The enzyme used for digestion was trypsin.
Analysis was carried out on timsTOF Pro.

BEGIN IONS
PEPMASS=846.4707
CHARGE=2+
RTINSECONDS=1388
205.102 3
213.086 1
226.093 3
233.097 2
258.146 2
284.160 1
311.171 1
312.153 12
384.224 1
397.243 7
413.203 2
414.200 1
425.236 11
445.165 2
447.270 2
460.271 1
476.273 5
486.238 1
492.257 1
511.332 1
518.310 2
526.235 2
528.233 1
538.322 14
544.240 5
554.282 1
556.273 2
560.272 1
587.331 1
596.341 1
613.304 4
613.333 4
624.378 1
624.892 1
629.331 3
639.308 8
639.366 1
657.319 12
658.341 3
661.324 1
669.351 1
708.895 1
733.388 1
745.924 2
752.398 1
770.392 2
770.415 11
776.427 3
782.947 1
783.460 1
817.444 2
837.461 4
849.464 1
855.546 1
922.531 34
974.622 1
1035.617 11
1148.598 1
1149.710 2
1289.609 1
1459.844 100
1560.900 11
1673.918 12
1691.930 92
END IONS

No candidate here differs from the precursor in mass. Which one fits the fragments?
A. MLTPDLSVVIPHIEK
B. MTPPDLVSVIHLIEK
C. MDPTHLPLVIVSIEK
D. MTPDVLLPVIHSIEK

MTPDVLLPVIHSIEK, option D.

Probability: 99%
Interpreted peaks: 476.273: y4; 613.333: y5; 922.531: y8; 1035.617: y9; 518.310: y9++; 624.378: y11++; 1459.844: y13; 1560.900: y14; 233.097: b2; 445.165: b4; 544.240: b5; 657.319: b6; 770.415: b7; 708.895: b13++; 258.146: y2-H2O; 526.235: b5-H2O; 639.308: b6-H2O; 752.398: b7-H2O; 849.464: b8-H2O; 205.102: a2; 629.331: a6; 837.461: p-H2O++; 1691.930: p; 213.086: internal-PD; 312.153: internal-PDV; 413.203: internal-TPDV; 425.236: internal-PDVL; 447.270: internal-PVIH; 538.322: internal-PDVLL